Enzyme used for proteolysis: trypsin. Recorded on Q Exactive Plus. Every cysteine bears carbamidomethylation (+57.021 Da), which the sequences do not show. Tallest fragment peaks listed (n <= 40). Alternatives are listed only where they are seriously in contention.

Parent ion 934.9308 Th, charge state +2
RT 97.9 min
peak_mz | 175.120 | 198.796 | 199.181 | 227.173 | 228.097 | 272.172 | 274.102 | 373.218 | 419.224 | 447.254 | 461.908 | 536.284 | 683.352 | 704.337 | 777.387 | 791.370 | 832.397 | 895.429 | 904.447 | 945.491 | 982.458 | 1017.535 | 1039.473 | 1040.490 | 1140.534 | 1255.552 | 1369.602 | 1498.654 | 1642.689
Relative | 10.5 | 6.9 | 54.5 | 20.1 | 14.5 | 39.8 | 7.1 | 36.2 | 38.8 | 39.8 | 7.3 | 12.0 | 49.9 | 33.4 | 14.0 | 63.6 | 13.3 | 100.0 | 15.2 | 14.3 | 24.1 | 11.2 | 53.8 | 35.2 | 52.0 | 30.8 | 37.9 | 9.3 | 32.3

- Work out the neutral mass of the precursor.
  Subtract 1.00728 from the m/z and multiply the result by 2: 1867.847 Da.

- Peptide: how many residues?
  Its length is 17 residues.

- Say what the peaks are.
  175.120: y1 | 199.181: a2 | 227.173: b2 | 272.172: y2 | 274.102: internal GSE | 373.218: y3 | 536.284: y4 | 683.352: y5 | 895.429: y7 | 982.458: y8 | 1039.473: y9 | 1140.534: y10 | 1255.552: y11 | 1369.602: y12 | 1498.654: y13 | 1642.689: y15

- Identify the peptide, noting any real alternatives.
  {"LLGSENDTGSPDFYTPR": "90%"}

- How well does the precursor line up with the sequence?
  The mass error is -6.3 ppm, as the calculated m/z is 934.9367.

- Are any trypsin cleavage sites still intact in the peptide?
  No site was missed.